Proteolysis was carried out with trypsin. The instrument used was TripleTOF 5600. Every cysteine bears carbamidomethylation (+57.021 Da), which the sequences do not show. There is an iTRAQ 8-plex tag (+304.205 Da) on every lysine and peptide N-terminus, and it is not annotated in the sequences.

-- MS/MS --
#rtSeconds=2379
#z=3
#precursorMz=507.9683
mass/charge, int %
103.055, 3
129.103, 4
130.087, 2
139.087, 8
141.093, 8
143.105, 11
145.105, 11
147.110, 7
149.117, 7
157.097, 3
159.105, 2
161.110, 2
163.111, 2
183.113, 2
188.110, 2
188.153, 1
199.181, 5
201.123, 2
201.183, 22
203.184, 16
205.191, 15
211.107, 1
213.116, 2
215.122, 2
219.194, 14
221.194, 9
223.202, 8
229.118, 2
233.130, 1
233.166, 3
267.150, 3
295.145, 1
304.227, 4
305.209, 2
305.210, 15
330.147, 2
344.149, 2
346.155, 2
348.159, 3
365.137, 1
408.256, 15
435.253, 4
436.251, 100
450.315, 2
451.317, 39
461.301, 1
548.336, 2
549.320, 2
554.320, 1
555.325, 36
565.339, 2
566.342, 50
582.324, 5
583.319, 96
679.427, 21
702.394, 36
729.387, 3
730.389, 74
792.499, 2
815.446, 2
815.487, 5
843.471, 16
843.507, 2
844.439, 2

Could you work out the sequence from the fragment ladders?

In neutral form, the 3+ precursor at m/z 507.9683 has a mass of 1520.883 Da.

y series, C-terminal residue first, counted from water plus a proton (19.018):
y1 451.317: +432.299 = K(+304.21)
y2 566.342: +115.025 = D
y3 679.427: +113.085 = L/I
Last y -> MH+ (whole peptide): 842.46 = a stretch of undetermined residues

Reading from the N-terminal end, the b series starts at a proton (1.007):
b1 436.251: +435.244 = M with the terminal +304.21
b2 583.319: +147.068 = F
b3 730.389: +147.070 = F
b4 843.471: +113.082 = L/I
Last b ion to whole peptide (MH+, less water): 660.41 = a stretch of undetermined residues

The peptide that matches is MFFLIDK, with a calculated mass of 1520.889 Da. Telling L from I takes more than these masses.

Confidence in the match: 0.99
Peak identities:
m/z 201.123: int(ID-CO)
m/z 229.118: int(ID)
m/z 267.150: int(FF-CO)
m/z 295.145: int(FF)
m/z 305.210: tag ion
m/z 408.256: a1
m/z 436.251: b1
m/z 451.317: y1
m/z 548.336: y2-H2O
m/z 549.320: y2-NH3
m/z 555.325: a2
m/z 566.342: y2
m/z 583.319: b2
m/z 679.427: y3
m/z 702.394: a3
m/z 730.389: b3
m/z 843.471: b4